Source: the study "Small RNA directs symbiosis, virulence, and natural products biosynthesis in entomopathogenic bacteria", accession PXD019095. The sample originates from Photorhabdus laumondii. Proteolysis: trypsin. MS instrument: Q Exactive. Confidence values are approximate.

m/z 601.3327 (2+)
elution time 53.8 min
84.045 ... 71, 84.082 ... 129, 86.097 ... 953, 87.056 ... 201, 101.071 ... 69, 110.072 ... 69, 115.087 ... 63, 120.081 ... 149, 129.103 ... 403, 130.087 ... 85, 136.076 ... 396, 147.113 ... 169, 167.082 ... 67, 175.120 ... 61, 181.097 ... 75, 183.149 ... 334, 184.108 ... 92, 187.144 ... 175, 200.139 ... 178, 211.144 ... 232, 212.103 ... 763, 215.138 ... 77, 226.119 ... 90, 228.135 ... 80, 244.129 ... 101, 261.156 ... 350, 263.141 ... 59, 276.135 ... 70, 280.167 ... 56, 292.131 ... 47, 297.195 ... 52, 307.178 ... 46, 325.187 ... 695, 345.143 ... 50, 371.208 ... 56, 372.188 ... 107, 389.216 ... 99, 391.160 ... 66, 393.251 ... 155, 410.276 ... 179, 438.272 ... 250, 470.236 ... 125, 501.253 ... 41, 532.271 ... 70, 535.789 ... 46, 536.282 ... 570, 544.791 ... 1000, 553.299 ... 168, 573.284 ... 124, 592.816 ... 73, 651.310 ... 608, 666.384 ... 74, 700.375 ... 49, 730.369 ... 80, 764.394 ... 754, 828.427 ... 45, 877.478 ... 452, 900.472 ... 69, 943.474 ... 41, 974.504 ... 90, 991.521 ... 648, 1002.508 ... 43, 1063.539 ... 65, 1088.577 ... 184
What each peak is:
y1: 147.113
y2: 261.156
y3: 389.216
y4: 536.282
y5: 651.310
y6: 764.394
y7: 877.478
y8: 991.521
y9: 1088.577
y9++: 544.791
b2: 211.144
b3: 325.187
b4: 438.272
b6: 666.384
y1-H2O: 129.103
y1-NH3: 130.087
y2-NH3: 244.129
y3-H2O: 371.208
y3-NH3: 372.188
y8-NH3: 974.504
y9-H2O++: 535.789
b3-H2O: 307.178
a2: 183.149
a3: 297.195
a4: 410.276
p-NH3++: 592.816
int. PN-CO: 184.108
int. NL-CO: 200.139
int. PN: 212.103
int. NL: 228.135
int. FQ: 276.135
int. DFQ: 391.160
int. PNLLD: 553.299
int. PNLLDF: 700.375
immonium Q-NH3: 84.045
immonium K-NH3: 84.082
immonium L/I: 86.097
immonium N: 87.056
immonium Q: 101.071
immonium F: 120.081
Assignment: LPNLLDFQNK, probability 0.99
Mass error: +0.5 ppm
Matched intensity: 83%
Backbone bonds with an ion: 9 of 9
Source protein: NAD-dependent malic enzyme (maeA, Q7N6K4)
Position in protein: 345-354
Order not shown by the fragments: none